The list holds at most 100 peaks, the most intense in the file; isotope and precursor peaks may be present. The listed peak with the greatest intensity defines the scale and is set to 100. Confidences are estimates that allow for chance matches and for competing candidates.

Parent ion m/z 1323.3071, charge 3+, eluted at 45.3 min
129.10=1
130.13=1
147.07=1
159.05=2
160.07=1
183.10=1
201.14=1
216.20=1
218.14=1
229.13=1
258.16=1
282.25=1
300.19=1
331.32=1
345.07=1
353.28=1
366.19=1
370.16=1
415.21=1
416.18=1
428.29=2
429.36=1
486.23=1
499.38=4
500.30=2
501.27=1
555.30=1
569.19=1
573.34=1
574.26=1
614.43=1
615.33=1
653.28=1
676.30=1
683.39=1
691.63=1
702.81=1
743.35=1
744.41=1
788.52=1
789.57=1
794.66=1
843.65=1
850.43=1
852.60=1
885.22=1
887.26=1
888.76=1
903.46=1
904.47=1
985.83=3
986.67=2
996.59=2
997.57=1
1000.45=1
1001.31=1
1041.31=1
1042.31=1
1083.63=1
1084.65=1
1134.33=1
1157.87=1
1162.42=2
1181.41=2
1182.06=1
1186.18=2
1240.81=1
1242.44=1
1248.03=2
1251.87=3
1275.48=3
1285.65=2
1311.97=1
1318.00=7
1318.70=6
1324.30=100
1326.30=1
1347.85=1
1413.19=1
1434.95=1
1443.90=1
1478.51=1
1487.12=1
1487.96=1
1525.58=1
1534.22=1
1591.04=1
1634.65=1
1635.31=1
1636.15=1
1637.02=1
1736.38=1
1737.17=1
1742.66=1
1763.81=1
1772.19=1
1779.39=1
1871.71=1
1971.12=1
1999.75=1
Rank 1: DLWASKSDNEETLGRPAQPPNAGESPHSPGVEDAPIAK
Confidence: confident
Modifications: none
Cleavages seen: 19 of 37
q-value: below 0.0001
Protein match: LIM domain and actin-binding protein 1 (Lima1, Q9ERG0)
Species: Mus musculus
Explained peaks:
ion	m/z
y5	499.38
b11	1275.48
y20^2	985.83
y4	428.29
W immonium	159.05
y10	996.59
y5+i	500.30
y10+i	997.57
b3	415.21
b4	486.23
b25^2	1326.30
y2	218.14
y11	1083.63
b8	903.46
y4+i	429.36
b5	573.34
y6	614.43
y1-H2O	129.10
b2	229.13
y6+i	615.33
y1	147.07
y7	743.35
y14^2	702.81
b7	788.52
b5+i	574.26
b5-H2O	555.30
b6-H2O	683.39
y3	331.32

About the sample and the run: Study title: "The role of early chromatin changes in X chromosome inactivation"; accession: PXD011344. Organism(s): Mus musculus. Experimental condition: strain: TX1072 female embryonic stem cell line or derived clone; material: embryonic stem cell nuclear extract; extract: anti-FLAG immunoprecipitation, on-bead digest. Cleaved with trypsin. Mass spectrometer: Orbitrap Fusion. Fragmentation method: HCD. Fragment masses are of low resolution, good to about 0.5 m/z.